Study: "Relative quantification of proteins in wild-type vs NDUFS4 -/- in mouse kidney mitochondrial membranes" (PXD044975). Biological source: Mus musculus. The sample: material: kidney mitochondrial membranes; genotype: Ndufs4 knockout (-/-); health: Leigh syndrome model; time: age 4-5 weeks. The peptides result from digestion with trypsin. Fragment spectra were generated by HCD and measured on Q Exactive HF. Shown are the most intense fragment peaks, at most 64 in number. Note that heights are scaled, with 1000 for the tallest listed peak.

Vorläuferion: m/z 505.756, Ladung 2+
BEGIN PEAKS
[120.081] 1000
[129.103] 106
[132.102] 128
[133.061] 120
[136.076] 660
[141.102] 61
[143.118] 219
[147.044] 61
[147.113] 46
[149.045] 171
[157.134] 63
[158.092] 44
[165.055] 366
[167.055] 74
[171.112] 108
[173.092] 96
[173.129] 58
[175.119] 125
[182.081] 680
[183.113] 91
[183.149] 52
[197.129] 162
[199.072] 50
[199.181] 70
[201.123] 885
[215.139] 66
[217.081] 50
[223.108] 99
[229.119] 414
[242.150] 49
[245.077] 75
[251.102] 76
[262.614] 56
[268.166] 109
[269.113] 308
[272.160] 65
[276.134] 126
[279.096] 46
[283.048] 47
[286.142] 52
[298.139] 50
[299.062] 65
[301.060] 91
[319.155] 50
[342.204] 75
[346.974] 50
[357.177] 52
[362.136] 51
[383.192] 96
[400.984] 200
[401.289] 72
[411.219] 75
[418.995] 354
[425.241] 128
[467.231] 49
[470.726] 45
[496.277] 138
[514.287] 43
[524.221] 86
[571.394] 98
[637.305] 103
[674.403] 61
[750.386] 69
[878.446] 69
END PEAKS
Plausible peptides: {"DLLTAVESY": "99%"}
PTMs: none | Molecular formula: C45H71N9O17 | Theoretical neutral mass: 1009.4968 Da | Share of listed intensity explained: 37% | From protein: Kynurenine 3-monooxygenase (Kmo, Q91WN4) | Taxon: Mus musculus | Observed mass: 1009.497 Da | Order taken from the database: D1-L2, T4-A5, V6-E7
Fragment annotation:
136.076 immonium Y
182.081 y1
201.123 a2
229.119 b2
251.102 y2-H2O
269.113 y2
272.160 internal TAV
342.204 b3
425.241 b4-H2O
496.277 b5-H2O
514.287 b5